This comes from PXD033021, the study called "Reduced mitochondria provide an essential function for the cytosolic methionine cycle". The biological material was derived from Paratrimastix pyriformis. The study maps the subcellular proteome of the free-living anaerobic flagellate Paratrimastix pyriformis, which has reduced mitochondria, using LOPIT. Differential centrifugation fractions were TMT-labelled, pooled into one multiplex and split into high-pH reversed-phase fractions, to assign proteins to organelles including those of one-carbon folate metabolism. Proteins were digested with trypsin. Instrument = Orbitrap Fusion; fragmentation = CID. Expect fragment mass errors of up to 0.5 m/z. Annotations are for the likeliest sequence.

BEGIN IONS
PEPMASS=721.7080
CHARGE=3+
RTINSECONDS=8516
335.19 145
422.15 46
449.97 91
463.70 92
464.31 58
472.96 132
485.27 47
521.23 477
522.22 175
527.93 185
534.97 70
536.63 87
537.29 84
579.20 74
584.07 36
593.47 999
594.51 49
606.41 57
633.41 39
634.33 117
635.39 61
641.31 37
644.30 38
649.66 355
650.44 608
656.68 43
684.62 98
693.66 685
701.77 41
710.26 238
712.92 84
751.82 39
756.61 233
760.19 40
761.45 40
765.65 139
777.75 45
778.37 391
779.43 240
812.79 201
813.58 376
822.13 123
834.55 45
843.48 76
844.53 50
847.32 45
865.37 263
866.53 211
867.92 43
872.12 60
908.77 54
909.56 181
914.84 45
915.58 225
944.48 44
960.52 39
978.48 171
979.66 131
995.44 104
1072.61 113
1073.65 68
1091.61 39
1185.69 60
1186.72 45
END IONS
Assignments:
- y2 +C(+57.02)R, 335.19
- y3 +W, 521.23
- y4 +L, 634.33
- y6 +GS, 778.37
- y7 +S, 865.37
- y8 +L, 978.48
- y9 +I, 1091.61
- b4, 644.30
- b6 +QA, 843.48
- b7 +T, 944.48
- b7++, 472.96
- b8 +Q, 1072.61
- b9 +I, 1185.69
- b9++, 593.47
- b10++ +L, 649.66
- b11++ +S, 693.66
- b13++ +GS, 765.65
- b14++ +L, 822.13
- b16++ +WC(+57.02), 995.44
- y7-H2O, 847.32
- y8-H2O, 960.52
- b8-H2O++, 527.93
- b11-H2O++, 684.62
- b12-H2O++, 712.92
- b13-H2O++, 756.61
- y3 iso1, 522.22
- y4 iso1, 635.39
- y6 iso1, 779.43
- b6 iso1, 844.53
- y8 iso1, 979.66
- b8 iso1, 1073.65
- b9 iso1, 1186.72
Top hit: (+229.16)-GEIDQATQILSGSLWC(+57.02)R
Probability correct: 99%
Formula: C90[13C]4H152N25[15N]O30S; Calculated monoisotopic mass: 2162.0993 Da; Explained intensity: 64%; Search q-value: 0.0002; Source protein: Replication factor C subunit 2 (PAPYR_4959, A0ABQ8UL48); Position in protein: 2009-2025; Order taken from the database: G1-D4, Q5-A6, G12-S13